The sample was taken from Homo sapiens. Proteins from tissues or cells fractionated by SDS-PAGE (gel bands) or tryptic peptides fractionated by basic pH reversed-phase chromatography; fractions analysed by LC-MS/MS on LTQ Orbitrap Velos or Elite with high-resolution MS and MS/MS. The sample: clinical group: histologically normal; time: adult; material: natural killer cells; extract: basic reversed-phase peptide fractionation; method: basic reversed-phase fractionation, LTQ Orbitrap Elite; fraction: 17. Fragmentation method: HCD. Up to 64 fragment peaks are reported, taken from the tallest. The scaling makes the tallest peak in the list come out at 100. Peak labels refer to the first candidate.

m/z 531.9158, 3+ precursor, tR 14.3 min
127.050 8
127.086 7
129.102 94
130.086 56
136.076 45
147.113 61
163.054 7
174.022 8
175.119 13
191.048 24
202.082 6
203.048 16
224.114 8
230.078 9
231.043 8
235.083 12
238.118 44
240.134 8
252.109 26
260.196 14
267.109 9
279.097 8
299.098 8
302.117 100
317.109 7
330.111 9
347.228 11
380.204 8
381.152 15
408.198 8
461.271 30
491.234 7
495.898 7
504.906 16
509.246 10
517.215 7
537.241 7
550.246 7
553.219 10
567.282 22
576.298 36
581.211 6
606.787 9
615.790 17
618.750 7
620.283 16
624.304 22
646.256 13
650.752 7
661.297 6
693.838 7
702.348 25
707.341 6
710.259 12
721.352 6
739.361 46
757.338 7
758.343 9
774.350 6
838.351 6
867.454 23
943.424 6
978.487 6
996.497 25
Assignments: 147.113 y1 +K, 260.196 y2 +L, 347.228 y3 +S, 461.271 y4 +N, 576.298 y5 +D, 739.361 y6 +Y, 867.454 y7 +K, 996.497 y8 +E, 567.282 y9^2+ +H, 624.304 y10^2+ +N, 702.348 y12^2+ +GV, 191.048 b1 +[Carbamyl]-M[Oxidation], 129.102 y1-H2O, 130.086 y1-NH3, 721.352 y6-H2O, 978.487 y8-H2O, 615.790 y10-NH3^2+, 693.838 y12-NH3^2+, 581.211 b5-NH3, 710.259 b6-NH3, 838.351 b7-NH3, 163.054 a1, 202.082 NS internal, 224.114 NH-CO internal, 230.078 DN internal, 252.109 NH internal, 267.109 HE internal, 279.097 YD internal, 299.098 DNS-H2O internal, 317.109 DNS internal, 381.152 NHE internal, 408.198 GVNH internal, 509.246 NHEK internal, 136.076 immonium Y
Peptide call: [Carbamyl]-M[Oxidation]GVNHEKYDNSLK
Confidence: 99%
Monoisotopic mass: 1592.7253 Da; Bonds covered: 11 of 12; Organism: Homo sapiens; Neutral mass: 1592.726 Da; Order not fixed by the main ion series: G2-V3